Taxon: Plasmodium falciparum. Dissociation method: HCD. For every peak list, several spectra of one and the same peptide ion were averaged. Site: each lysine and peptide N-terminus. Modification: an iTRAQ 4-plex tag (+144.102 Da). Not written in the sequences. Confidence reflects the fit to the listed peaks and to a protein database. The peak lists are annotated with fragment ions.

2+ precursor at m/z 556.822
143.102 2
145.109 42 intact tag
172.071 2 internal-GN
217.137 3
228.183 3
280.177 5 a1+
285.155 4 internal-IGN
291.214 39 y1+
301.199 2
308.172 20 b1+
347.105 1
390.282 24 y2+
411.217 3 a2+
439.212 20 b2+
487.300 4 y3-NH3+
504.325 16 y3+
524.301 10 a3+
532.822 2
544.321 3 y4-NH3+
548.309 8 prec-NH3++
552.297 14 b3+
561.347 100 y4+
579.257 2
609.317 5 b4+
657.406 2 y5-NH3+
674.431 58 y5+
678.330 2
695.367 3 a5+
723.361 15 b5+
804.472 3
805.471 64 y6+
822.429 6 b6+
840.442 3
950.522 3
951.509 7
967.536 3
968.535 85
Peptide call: YMIGNVK - high
PTMs: only the fixed ones
Molecular formula: C45[13C]6H85N11[15N]2O12S
Theoretical neutral mass: 1111.6303 Da
Matched intensity: 80%
Cleavages seen: 6 of 6
Residues the ladder does not order: none